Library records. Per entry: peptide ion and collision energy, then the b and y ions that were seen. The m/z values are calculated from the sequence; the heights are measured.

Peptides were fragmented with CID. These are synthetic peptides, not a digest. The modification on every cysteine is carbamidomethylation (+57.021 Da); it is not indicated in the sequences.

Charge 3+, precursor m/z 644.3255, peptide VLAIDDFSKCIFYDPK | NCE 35
<peaks>
(859.91;100) <y14++>
(824.39;25) <y13++>
(767.85;18) <y12++>
(916.45;13) <y15++>
(669.32;12) <y5>
(844.41;12) <b14++>
(213.16;8) <b2>
(244.17;8) <y2>
(705.36;6) <b12++>
(575.28;5) <b10++>
(522.26;5) <y4>
(284.20;3) <b3>
(710.33;3) <y11++>
(1262.64;3) <b11>
(1149.56;3) <b10>
(786.89;2) <b13++>
(631.83;2) <b11++>
(782.41;2) <y6>
(942.44;1) <y7>
(397.28;1) <b4>
(989.53;1) <b9>
(627.33;1) <b6>
(774.40;1) <b7>
(471.72;1) <y7++>
(579.29;1) <y9++>
(652.82;1) <y10++>
(512.31;1) <b5>
(359.19;1) <y3>
(535.77;1) <y8++>
(495.27;1) <b9++>
(335.17;1) <y5++>
(391.71;1) <y6++>
(1409.71;1) <b12>
(892.93;1) <b15++>
(1157.57;1) <y9>
(1304.63;1) <y10>
</peaks>

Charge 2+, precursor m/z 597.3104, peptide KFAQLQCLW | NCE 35
<peaks>
(989.52;100) <b8>
(588.35;49) <b5>
(716.41;36) <b6>
(478.21;29) <y3>
(876.44;24) <b7>
(205.10;24) <y1>
(719.35;15) <y5>
(318.18;14) <y2>
(475.27;11) <b4>
(495.27;10) <b8++>
(847.41;9) <y6>
(606.27;8) <y4>
(347.21;7) <b3>
(918.45;4) <y7>
(438.72;4) <b7++>
(276.17;2) <b2>
(1065.52;1) <y8>
</peaks>

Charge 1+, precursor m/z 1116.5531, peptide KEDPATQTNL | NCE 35
<peaks>
(744.39;100) <y7>
(770.37;20) <b7>
(985.46;19) <b9>
(871.42;16) <b8>
(642.31;13) <b6>
(859.42;9) <y8>
(541.26;8) <b5>
(576.30;4) <y5>
(475.25;3) <y4>
(373.17;2) <b3>
(988.46;2) <y9>
(347.19;2) <y3>
(470.22;1) <b4>
(647.34;1) <y6>
</peaks>

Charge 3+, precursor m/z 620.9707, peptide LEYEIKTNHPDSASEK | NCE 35
<peaks>
(809.89;100) <y14++>
(733.34;24) <y7>
(663.84;15) <y12++>
(728.36;15) <y13++>
(367.17;14) <y7++>
(874.41;12) <y15++>
(564.79;11) <b9++>
(243.13;9) <b2>
(607.29;9) <y11++>
(521.26;8) <y5>
(543.25;6) <y10++>
(535.24;5) <b4>
(1128.57;5) <b9>
(857.90;5) <b15++>
(435.70;3) <y8++>
(406.20;3) <b3>
(636.28;3) <y6>
(648.32;2) <b5>
(1085.49;2) <y10>
(670.83;2) <b11++>
(492.72;2) <y9++>
(870.40;1) <y8>
(984.44;1) <y9>
(991.51;1) <b8>
(793.38;1) <b14++>
(276.16;1) <y2>
(363.19;1) <y3>
(434.22;1) <y4>
(776.42;1) <b6>
(877.47;1) <b7>
(714.34;1) <b12++>
(613.31;1) <b10++>
(439.24;1) <b7++>
(496.26;1) <b8++>
(1213.58;1) <y11>
(261.13;1) <y5++>
(1455.71;1) <y13>
(1326.66;1) <y12>
(1427.68;1) <b12>
(1225.62;1) <b10>
</peaks>

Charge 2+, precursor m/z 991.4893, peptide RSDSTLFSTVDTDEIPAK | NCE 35
<peaks>
(1667.78;100) <b15>
(1209.57;55) <b11>
(1554.69;42) <b14>
(315.20;37) <y3>
(1425.65;35) <b13>
(773.40;33) <y7>
(807.40;21) <b7>
(1094.55;19) <b10>
(557.33;16) <y5>
(428.29;14) <y4>
(660.33;12) <b6>
(1623.81;12) <y15>
(894.43;12) <b8>
(888.43;10) <y8>
(359.17;8) <b3>
(1175.58;7) <y11>
(768.89;7) <y14++>
(1322.65;6) <y12>
(1088.55;6) <y10>
(672.36;5) <y6>
(834.39;4) <b15++>
(918.44;4) <b17++>
(1835.87;4) <b17>
(588.29;3) <y11++>
(1536.78;3) <y14>
(713.33;2) <b13++>
(869.92;2) <y16++>
(547.25;2) <b5>
(812.41;2) <y15++>
(1310.62;2) <b12>
(882.92;2) <b16++>
(995.48;2) <b9>
(1435.73;1) <y13>
(605.29;1) <b11++>
(446.20;1) <b4>
(494.25;1) <y9++>
(913.44;1) <y17++>
(1825.87;1) <y17>
(655.81;1) <b12++>
(1738.84;1) <y16>
(718.37;1) <y13++>
(498.24;1) <b9++>
</peaks>

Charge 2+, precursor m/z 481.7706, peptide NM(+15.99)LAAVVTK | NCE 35
<peaks>
(588.37;100) <y6>
(701.46;98) <y7>
(262.09;69) <b2>
(517.24;43) <b5>
(517.33;43) <y5>
(446.21;40) <b4>
(446.30;40) <y4>
(375.17;33) <b3>
(347.23;32) <y3>
(424.75;17) <y8++>
(248.16;14) <y2>
(616.31;13) <b6>
(715.38;13) <b7>
(816.43;9) <b8>
(147.11;4) <y1>
(351.23;2) <y7++>
(259.17;2) <y5++>
(848.49;2) <y8>
</peaks>

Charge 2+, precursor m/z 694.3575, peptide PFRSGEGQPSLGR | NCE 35
<peaks>
(714.39;100) <y7>
(987.49;79) <y10>
(674.33;76) <b6>
(859.41;67) <b8>
(529.31;57) <y5>
(900.45;25) <y9>
(572.30;22) <y11++>
(645.83;20) <y12++>
(1213.60;20) <b12>
(401.23;20) <b3>
(657.37;15) <y6>
(843.43;10) <y8>
(731.35;9) <b7>
(1156.57;8) <b11>
(607.30;7) <b12++>
(545.28;7) <b5>
(1043.49;6) <b10>
(1143.59;5) <y11>
(245.13;5) <b2>
(430.21;5) <b8++>
(345.22;5) <y3>
(956.46;5) <b9>
(488.26;4) <b4>
(522.25;4) <b10++>
(232.14;4) <y2>
(494.25;3) <y10++>
(578.79;2) <b11++>
(432.26;2) <y4>
(478.73;1) <b9++>
(329.19;1) <y6++>
(422.22;1) <y8++>
(1290.65;1) <y12>
</peaks>

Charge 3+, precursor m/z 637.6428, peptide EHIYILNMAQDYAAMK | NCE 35
<peaks>
(826.38;100) <y7>
(543.26;57) <b4>
(543.28;57) <b9++>
(507.76;42) <b8++>
(883.47;41) <b7>
(628.29;40) <y11++>
(897.41;34) <y8>
(698.32;28) <y6>
(571.75;27) <y10++>
(817.39;26) <b14++>
(607.31;26) <b10++>
(882.91;23) <b15++>
(769.42;17) <b6>
(583.29;14) <y5>
(514.73;14) <y9++>
(1014.51;12) <b8>
(413.69;12) <y7++>
(656.34;11) <b5>
(349.19;10) <y3>
(449.21;10) <y8++>
(664.82;10) <b11++>
(442.24;9) <b7++>
(781.87;9) <b13++>
(1085.54;8) <b9>
(746.35;8) <b12++>
(420.23;7) <y4>
(278.15;6) <y2>
(766.37;5) <y13++>
(1028.45;5) <y9>
(328.67;3) <b5++>
(385.22;2) <b6++>
(1142.50;2) <y10>
(380.19;2) <b3>
(822.91;2) <y14++>
(891.44;2) <y15++>
(267.11;2) <b2>
(272.13;1) <b4++>
(292.15;1) <y5++>
(1213.60;1) <b10>
(190.60;1) <b3++>
(1562.73;1) <b13>
</peaks>